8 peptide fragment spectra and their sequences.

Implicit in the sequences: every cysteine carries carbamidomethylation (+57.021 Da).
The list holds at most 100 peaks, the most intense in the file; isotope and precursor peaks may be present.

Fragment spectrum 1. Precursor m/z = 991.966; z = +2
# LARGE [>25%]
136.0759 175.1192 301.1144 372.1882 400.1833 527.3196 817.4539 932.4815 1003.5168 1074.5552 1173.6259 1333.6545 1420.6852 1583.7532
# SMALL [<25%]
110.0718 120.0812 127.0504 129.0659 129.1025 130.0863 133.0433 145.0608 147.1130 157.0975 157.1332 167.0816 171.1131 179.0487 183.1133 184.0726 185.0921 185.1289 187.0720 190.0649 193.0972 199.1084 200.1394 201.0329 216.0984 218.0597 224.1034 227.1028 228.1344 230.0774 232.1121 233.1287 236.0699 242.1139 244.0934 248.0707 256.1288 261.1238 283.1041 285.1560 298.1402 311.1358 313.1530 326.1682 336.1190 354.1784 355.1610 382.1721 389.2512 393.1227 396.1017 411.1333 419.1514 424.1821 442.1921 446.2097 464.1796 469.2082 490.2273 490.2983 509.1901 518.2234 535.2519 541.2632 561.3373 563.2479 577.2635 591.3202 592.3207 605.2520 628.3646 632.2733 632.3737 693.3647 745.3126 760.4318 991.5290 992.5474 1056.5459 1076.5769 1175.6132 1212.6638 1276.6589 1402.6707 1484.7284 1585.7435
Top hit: GDAGVYSCVAADGQAATTLR - 99%
Bonds covered: 16 of 19
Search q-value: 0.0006
Order not fixed by the main ion series: G1-A3, T18-L19
Ion assignments:
- 129.07: internal AG
- 129.10: internal GV-28
- 133.04: immonium C(cam)
- 136.08: immonium Y
- 145.06: a2
- 157.10: internal GV
- 171.11: internal VA
- 175.12: y1
- 187.07: internal DA
- 216.10: a3
- 228.13: internal AGV
- 244.09: b3
- 248.07: internal SC
- 283.10: b4-18
- 301.11: b4
- 372.19: a5
- 382.17: b5-18
- 389.25: y3
- 393.12: internal YSC-18
- 400.18: b5
- 411.13: internal YSC
- 490.30: y4
- 535.25: a6
- 561.34: y5
- 563.25: b6
- 632.27: b7-18
- 632.37: y6
- 760.43: y7
- 817.45: y8
- 932.48: y9
- 1003.52: y10
- 1056.55: y11-18
- 1074.56: y11
- 1173.63: y12
- 1333.65: y13
- 1402.67: y14-18
- 1420.69: y14
- 1583.75: y15

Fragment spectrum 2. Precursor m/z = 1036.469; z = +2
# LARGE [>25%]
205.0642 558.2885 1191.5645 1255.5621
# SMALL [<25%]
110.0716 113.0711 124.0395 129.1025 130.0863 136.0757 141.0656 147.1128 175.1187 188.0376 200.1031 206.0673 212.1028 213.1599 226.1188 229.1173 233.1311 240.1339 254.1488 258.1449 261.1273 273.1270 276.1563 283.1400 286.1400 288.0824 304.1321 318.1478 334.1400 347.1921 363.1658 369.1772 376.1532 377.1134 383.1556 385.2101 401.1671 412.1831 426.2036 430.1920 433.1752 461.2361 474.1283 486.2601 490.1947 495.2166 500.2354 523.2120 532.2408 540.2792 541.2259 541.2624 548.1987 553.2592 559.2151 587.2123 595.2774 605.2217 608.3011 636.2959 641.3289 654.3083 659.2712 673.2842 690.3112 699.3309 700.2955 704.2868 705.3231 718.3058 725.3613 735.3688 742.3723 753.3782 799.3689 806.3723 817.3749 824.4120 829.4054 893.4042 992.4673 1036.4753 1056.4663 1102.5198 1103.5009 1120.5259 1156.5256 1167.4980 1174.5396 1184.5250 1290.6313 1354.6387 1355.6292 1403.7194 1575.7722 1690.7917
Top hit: GM[+15.9949]LDGDLVAQYSTM[+15.9949]PNAEK - 99%
Bonds covered: 17 of 18
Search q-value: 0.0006
Order not fixed by the main ion series: G1-M2
Ion assignments:
- 129.10: y1-18
- 130.09: y1-17
- 136.08: immonium Y
- 141.07: b2-64
- 147.11: y1
- 200.10: internal AQ
- 205.06: b2
- 206.07: b2 M+1
- 212.10: internal PN
- 213.16: internal LV
- 229.12: internal LD
- 233.13: internal M[+15.9949]L-28
- 254.15: b3-64
- 258.14: y2-18
- 261.13: internal M[+15.9949]L
- 276.16: y2
- 283.14: internal PNA
- 286.14: internal LDG
- 288.08: internal DGD
- 318.15: b3
- 347.19: y3
- 363.17: internal AQY
- 369.18: b4-64
- 376.15: internal M[+15.9949]LD
- 385.21: internal GDLV
- 401.17: internal LDGD
- 412.18: internal PNAE
- 433.18: b4
- 461.24: y4
- 490.19: b5
- 540.28: y5-18
- 541.23: b6-64
- 541.26: y5-17
- 558.29: y5
- 587.21: b6-18
- 605.22: b6
- 641.33: y6-64
- 654.31: b7-64
- 690.31: a7
- 700.30: b7-18
- 705.32: y6
- 718.31: b7
- 725.36: y13-18(2+)
- 742.37: y7-64
- 753.38: b8-64
- 799.37: b8-18
- 806.37: y7
- 817.37: b8
- 824.41: b9-64
- 829.41: y8-64
- 893.40: y8
- 992.47: y9-64
- 1036.48: precursor(2+)
- 1056.47: y9
- 1120.53: y10-64
- 1167.50: y10-17
- 1184.53: y10
- 1191.56: y11-64
- 1255.56: y11
- 1290.63: y12-64
- 1354.64: y12
- 1403.72: y13-64
- 1575.77: y15-64
- 1690.79: y16-64

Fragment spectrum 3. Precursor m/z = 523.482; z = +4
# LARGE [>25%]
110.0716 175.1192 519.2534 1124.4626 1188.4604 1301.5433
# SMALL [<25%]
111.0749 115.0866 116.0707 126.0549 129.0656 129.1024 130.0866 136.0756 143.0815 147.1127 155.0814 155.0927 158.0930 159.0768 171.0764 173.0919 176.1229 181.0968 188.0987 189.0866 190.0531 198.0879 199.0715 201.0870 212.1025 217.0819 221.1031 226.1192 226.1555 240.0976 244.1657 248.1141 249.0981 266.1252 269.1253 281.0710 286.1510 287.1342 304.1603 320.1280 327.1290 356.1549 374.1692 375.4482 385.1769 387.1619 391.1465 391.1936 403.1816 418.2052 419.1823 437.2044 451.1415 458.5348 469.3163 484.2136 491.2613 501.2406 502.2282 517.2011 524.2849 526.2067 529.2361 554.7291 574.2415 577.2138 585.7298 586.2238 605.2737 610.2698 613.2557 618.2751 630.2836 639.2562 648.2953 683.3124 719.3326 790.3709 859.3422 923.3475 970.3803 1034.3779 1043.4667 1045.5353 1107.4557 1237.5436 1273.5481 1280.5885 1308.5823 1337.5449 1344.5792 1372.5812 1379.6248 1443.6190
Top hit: HQHM[+15.9949]HDRDDLAAEQSER - 99%
Bonds covered: 10 of 16
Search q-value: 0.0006
Order not fixed by the main ion series: H1-Q2, M4-D9
Ion assignments:
- 110.07: immonium H
- 111.07: immonium H M+1
- 115.09: internal AA-28
- 143.08: internal AA
- 158.09: y1-17
- 173.09: internal AE-28
- 175.12: y1
- 176.12: y1 M+1
- 189.09: internal SE-28
- 199.07: internal SE-18
- 201.09: internal AE
- 217.08: internal SE
- 248.11: b2-18
- 249.10: b2-17
- 266.13: b2
- 286.15: y2-18
- 287.13: y2-17
- 304.16: y2
- 374.17: y3-17
- 385.18: b3-18
- 387.16: internal DRD
- 391.19: y3
- 403.18: b3
- 501.24: y4-18
- 502.23: y4-17
- 519.25: y4
- 585.73: b9-18(2+)
- 586.22: b9-17(2+)
- 630.28: y5-18
- 648.30: y5
- 719.33: y6
- 790.37: y7
- 1124.46: b9-64
- 1188.46: b9
- 1237.54: b10-64
- 1273.55: a10
- 1301.54: b10
- 1308.58: b11-64
- 1344.58: a11
- 1372.58: b11
- 1379.62: b12-64
- 1443.62: b12

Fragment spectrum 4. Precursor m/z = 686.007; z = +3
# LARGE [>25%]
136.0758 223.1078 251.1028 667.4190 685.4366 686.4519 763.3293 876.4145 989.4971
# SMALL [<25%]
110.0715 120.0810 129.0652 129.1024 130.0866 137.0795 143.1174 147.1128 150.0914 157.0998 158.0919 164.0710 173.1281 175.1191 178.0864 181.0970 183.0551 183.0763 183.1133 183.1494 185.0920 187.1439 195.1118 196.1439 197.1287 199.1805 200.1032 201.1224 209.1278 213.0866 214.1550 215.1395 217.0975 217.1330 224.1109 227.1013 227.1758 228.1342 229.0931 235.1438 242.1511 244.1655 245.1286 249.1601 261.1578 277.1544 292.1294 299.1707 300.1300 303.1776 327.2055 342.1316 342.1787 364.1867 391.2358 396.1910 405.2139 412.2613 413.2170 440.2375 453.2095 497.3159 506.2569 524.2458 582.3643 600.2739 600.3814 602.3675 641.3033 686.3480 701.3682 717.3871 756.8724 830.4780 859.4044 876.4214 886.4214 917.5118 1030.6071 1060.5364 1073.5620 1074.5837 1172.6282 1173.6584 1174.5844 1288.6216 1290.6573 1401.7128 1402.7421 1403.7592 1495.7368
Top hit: SYLYQINNAILYCHQR - 99%
Bonds covered: 12 of 15
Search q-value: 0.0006
Order not fixed by the main ion series: S1-Y2, Y4-Q5, Y12-C13
Ion assignments:
- 110.07: immonium H
- 136.08: immonium Y
- 137.08: immonium Y M+1
- 158.09: y1-17
- 175.12: y1
- 199.18: internal IL-28
- 214.16: internal QI-28
- 223.11: a2
- 224.11: a2 M+1
- 227.18: internal IL
- 228.13: internal IN
- 229.09: internal NN
- 242.15: internal QI
- 249.16: internal YL-28
- 251.10: b2
- 277.15: internal YL
- 292.13: internal YQ
- 299.17: internal NAI
- 300.13: internal NNA
- 303.18: y2
- 342.18: internal INN
- 364.19: b3
- 405.21: internal LYQ
- 413.22: internal INNA
- 440.24: y3
- 756.87: y12-17(2+)
- 763.33: y5
- 876.41: y6
- 989.50: y7
- 1060.54: y8
- 1174.58: y9
- 1288.62: y10
- 1401.71: y11

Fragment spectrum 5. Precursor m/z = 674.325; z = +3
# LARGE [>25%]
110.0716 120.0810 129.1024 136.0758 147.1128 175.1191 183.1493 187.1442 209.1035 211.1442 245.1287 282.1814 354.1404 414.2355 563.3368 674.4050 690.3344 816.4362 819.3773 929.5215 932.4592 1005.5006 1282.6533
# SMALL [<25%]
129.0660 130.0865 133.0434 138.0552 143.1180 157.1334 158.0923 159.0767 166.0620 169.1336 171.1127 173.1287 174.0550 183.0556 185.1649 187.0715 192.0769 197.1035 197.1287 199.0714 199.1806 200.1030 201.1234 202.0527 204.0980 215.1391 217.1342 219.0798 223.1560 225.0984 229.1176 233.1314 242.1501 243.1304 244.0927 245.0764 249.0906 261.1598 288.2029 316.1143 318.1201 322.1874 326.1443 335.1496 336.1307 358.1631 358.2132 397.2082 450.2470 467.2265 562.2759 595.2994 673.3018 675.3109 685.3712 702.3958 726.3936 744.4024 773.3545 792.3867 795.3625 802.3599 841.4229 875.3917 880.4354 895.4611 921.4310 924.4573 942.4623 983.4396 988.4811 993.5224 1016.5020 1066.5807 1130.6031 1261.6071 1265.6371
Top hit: AHLGALYDTM[+15.9949]LEQNLCR - 99%
Bonds covered: 12 of 16
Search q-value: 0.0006
Order not fixed by the main ion series: A1-H2, G4-A5, L6-Y7, N14-L15
Ion assignments:
- 110.07: immonium H
- 133.04: immonium C(cam)
- 136.08: immonium Y
- 158.09: y1-17
- 175.12: y1
- 209.10: b2
- 242.15: internal LGA
- 318.12: y2-17
- 322.19: b3
- 335.15: y2
- 450.25: b5
- 562.28: y4
- 690.33: y5
- 726.39: b7
- 819.38: y6
- 841.42: b8
- 924.46: b9-18
- 932.46: y7
- 942.46: b9

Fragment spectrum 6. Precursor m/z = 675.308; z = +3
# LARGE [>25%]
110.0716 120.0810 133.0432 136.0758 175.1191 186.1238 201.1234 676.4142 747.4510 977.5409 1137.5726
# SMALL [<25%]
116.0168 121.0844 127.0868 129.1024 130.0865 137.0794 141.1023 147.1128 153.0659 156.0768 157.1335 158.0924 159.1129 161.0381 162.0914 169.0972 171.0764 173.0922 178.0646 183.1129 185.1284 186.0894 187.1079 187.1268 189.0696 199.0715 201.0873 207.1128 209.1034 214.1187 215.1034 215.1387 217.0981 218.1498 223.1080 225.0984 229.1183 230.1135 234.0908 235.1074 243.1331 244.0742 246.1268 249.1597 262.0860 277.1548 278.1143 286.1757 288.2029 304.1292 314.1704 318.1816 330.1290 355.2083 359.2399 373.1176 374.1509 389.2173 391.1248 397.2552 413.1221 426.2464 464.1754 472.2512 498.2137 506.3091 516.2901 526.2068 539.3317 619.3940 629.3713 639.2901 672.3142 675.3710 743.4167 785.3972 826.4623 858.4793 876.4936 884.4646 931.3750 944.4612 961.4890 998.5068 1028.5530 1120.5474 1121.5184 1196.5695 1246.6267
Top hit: FSSVDDIDM[+15.9949]NVLCDHLK - 99%
Bonds covered: 7 of 16
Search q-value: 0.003
Order not fixed by the main ion series: F1-S2, S3-M9, C13-D14, H15-L16
Ion assignments:
- 110.07: immonium H
- 120.08: immonium F
- 121.08: immonium F M+1
- 129.10: y1-18
- 130.09: y1-17
- 133.04: immonium C(cam)
- 147.11: y1
- 207.11: a2
- 217.10: b2-18
- 235.11: b2
- 304.13: b3-18
- 397.26: y3
- 672.31: y5
- 785.40: y6
- 884.46: y7
- 998.51: y8
- 1196.57: y10-64

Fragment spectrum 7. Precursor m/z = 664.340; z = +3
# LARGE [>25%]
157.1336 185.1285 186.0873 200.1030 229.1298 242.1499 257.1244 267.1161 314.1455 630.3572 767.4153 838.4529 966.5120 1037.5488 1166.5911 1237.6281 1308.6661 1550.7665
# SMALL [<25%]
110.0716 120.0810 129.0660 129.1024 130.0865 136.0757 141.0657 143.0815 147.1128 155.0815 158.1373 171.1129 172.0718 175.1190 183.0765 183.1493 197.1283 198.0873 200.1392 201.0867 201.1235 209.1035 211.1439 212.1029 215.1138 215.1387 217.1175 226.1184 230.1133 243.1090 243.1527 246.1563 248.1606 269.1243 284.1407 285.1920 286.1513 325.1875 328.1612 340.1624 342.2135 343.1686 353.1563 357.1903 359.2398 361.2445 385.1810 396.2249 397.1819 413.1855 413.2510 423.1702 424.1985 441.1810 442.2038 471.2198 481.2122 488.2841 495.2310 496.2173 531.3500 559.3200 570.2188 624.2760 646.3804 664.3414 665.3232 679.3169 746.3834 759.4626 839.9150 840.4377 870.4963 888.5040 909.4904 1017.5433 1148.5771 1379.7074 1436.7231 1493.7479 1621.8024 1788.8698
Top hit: ALGAGAGGGAAAEAGAAHAAELAR - 99%
Bonds covered: 22 of 23
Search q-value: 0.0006
Order not fixed by the main ion series: A1-L2
Ion assignments:
- 110.07: immonium H
- 129.07: internal GA
- 143.08: internal AA
- 157.13: a2
- 158.14: a2 M+1
- 171.11: internal LG
- 172.07: internal GGG
- 175.12: y1
- 183.08: internal AE-18
- 185.13: b2
- 186.09: internal GAG
- 200.10: internal AGA
- 201.09: internal AE
- 209.10: internal AH
- 229.13: y2-17
- 242.15: b3
- 243.11: internal GAGG
- 243.15: b3 M+1
- 246.16: y2
- 257.12: internal GAGA
- 342.21: y3-17
- 359.24: y3
- 488.28: y4
- 559.32: y5
- 630.36: y6
- 664.34: precursor(3+)
- 767.42: y7
- 838.45: y8
- 839.92: y20(2+)
- 909.49: y9
- 966.51: y10
- 1037.55: y11
- 1148.58: y12-18
- 1166.59: y12
- 1237.63: y13
- 1308.67: y14
- 1379.71: y15
- 1436.72: y16
- 1493.75: y17
- 1550.77: y18
- 1621.80: y19
- 1788.87: y22-18

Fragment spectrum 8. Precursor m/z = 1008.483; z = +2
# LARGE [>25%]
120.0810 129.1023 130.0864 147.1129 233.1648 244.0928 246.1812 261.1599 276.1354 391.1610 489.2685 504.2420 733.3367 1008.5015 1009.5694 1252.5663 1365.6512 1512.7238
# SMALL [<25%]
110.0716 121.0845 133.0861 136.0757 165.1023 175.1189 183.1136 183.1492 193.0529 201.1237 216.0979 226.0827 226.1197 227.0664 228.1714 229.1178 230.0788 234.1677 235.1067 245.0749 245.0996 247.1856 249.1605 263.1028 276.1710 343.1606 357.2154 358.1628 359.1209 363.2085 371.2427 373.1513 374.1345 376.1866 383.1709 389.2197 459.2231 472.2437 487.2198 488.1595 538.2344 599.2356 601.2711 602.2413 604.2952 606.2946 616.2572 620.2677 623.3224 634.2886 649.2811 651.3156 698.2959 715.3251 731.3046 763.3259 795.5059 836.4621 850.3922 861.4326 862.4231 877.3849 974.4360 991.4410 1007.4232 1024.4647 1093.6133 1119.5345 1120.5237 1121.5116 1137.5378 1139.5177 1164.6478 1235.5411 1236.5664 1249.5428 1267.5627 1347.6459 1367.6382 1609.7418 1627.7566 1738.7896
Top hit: LFQDFLDEFKEDNEVK - 99%
Bonds covered: 12 of 15
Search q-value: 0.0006
Order not fixed by the main ion series: L1-F2, E8-F9, N13-E14
Ion assignments:
- 120.08: immonium F
- 121.08: immonium F M+1
- 129.10: y1-18
- 130.09: y1-17
- 147.11: y1
- 201.12: internal LD-28
- 216.10: internal QD-28
- 227.07: internal DE-18
- 228.17: y2-18
- 229.12: internal LD
- 230.08: internal DN
- 233.16: a2
- 234.17: a2 M+1
- 235.11: internal DF-28
- 244.09: internal QD
- 245.07: internal DE
- 246.18: y2
- 247.19: y2 M+1
- 261.16: b2
- 263.10: internal DF
- 276.14: internal FQ
- 276.17: internal FK
- 343.16: internal NEV
- 357.22: y3-18
- 358.16: internal LDE
- 359.12: internal EDN
- 376.19: internal DFL
- 389.22: b3
- 391.16: internal FQD
- 472.24: y4-17
- 487.22: b4-17
- 488.16: internal EDNE
- 489.27: y4
- 504.24: b4
- 604.30: y5
- 623.32: a5
- 634.29: b5-17
- 651.32: b5
- 715.33: y6-18
- 733.34: y6
- 861.43: y7
- 877.38: b14-17(2+)
- 991.44: b8-17
- 1119.53: y9-18
- 1120.52: y9-17
- 1137.54: y9
- 1235.54: y10-17
- 1252.57: y10
- 1347.65: y11-18
- 1365.65: y11
- 1512.72: y12
- 1609.74: y13-18
- 1627.76: y13
- 1738.79: y14-17

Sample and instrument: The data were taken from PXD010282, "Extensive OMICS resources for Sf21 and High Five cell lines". Species listed for the study: Spodoptera frugiperda and Trichoplusia ni. enzyme=trypsin. The software merged each recognised isotope cluster into one peak at charge 1.